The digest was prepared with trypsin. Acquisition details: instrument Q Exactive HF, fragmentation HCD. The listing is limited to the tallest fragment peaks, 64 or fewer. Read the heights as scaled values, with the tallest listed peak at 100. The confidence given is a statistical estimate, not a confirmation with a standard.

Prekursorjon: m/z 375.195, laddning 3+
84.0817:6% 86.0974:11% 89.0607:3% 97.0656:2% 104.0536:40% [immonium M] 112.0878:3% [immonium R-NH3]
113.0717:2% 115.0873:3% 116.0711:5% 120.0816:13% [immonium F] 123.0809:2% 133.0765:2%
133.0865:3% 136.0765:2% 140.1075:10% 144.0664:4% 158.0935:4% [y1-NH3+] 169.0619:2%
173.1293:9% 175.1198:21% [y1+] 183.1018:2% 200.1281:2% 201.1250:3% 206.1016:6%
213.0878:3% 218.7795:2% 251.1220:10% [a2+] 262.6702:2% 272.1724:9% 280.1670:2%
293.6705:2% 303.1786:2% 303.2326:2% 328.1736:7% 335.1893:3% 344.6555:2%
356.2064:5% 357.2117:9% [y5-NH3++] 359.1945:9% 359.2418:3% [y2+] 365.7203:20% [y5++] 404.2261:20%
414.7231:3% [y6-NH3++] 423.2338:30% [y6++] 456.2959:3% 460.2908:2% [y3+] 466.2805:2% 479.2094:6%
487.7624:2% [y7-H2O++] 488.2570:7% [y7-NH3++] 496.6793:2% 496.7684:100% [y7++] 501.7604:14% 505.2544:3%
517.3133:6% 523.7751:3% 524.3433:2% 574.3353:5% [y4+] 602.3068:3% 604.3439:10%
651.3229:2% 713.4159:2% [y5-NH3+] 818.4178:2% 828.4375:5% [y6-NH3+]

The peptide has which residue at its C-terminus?
R (arginine).

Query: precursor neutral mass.
Computed: 1122.563 Da. Method: (m/z − 1.00728) × 3.

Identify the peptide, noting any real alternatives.
MFDRNTK(prop)R
Probability correct: 0.90
Other contenders: n/a

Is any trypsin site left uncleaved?
n = 1; after R4.

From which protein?
Serine/threonine-protein phosphatase 2A 55 kDa regulatory subunit B gamma isoform (PPP2R2C, Q9Y2T4), residues 364 to 371 (not unique: other genes encoding it, 2).